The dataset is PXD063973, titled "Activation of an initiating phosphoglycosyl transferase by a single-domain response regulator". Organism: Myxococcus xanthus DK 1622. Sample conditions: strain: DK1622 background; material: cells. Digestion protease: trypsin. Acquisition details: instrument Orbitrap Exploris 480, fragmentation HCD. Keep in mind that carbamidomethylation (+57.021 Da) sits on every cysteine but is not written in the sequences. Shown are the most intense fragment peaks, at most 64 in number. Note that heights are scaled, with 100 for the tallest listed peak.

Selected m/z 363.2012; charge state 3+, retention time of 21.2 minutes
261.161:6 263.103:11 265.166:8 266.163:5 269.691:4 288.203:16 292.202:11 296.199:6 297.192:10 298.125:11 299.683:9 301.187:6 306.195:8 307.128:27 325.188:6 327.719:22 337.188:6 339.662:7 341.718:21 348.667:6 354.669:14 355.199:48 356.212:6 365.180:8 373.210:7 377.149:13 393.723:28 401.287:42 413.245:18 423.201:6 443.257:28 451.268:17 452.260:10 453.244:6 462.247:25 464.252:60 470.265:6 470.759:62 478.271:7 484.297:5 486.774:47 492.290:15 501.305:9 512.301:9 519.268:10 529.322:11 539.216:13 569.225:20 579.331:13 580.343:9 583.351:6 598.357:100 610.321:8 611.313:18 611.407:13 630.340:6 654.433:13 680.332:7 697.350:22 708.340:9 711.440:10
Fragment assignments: 598.357: y5, 470.759: y8²⁺, 355.199: y3-H2O, 462.247: y8-NH3²⁺, 413.245: y7²⁺, 377.149: b3, 263.103: b2, 711.440: y6, 299.683: y5²⁺, 501.305: y4, 580.343: y5-H2O, 373.210: y3, 325.188: int. NLP
Interpretation: FDNLPKEPK (confidence 0.90)
Elemental formula: C50H78N12O15
Theoretical neutral mass: 1086.5710 Da
Error: +9.9 ppm
Bond coverage: 6 of 8
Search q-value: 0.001
Protein match: Aconitate hydratase (acnA, Q1DCK3)
Position in protein: 663-671
Organism: Myxococcus xanthus
Neutral mass: 1086.582 Da